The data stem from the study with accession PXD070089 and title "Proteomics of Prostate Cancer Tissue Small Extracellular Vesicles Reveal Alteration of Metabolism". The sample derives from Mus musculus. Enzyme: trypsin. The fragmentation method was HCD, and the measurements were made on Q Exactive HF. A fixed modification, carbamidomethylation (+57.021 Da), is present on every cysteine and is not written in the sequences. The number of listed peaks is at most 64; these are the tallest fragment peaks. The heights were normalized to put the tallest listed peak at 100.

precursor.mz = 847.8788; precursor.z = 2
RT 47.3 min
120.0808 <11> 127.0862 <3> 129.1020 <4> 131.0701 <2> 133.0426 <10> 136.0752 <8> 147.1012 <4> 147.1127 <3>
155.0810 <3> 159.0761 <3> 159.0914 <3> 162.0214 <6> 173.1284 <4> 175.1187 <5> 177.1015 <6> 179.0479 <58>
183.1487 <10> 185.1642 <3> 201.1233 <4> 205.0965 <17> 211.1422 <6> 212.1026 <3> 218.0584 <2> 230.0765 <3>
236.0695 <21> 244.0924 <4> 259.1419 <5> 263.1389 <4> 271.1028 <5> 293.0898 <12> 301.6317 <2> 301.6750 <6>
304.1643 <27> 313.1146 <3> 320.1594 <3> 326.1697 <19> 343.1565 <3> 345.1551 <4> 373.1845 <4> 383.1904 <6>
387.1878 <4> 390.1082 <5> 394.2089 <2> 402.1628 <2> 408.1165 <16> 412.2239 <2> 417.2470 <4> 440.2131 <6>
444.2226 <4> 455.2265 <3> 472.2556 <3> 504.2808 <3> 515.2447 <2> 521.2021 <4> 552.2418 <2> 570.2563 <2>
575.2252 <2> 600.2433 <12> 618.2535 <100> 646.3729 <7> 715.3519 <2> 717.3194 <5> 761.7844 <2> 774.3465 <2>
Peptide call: GFVLSADQCVPLDGGC 99%
Modifications: only the fixed ones; Elemental formula: C71H111N19O25S2; Theoretical neutral mass: 1693.7440 Da; Precursor error: -0.6 ppm; Explained intensity: 76%; Bond coverage: 11 of 15; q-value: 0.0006; Precursor neutral mass: 1693.743 Da; Specificity: one end was not made by the enzyme; Residues whose order the peaks leave open: G1-F2, A6-C9
Annotation: y1 = 179.0479, y2 = 236.0695, y3 = 293.0898, y4 = 408.1165, y5 = 521.2021, y6 = 618.2535, y7 = 717.3194, b2 = 205.0965, b3 = 304.1643, b4 = 417.2470, b5 = 504.2808, y2-H2O = 218.0584, y4-H2O = 390.1082, y6-H2O = 600.2433, a2 = 177.1015, internal SA = 159.0761, internal LS-CO = 173.1284, internal PL-CO = 183.1487, internal LS = 201.1233, internal PL = 211.1422, internal DGG = 230.0765, internal DQ = 244.0924, internal PLD = 326.1697, internal PLDG = 383.1904, internal LSAD = 387.1878, internal SADQ = 402.1628, internal PLDGG = 440.2131, imm. F = 120.0808, imm. C(cam) = 133.0426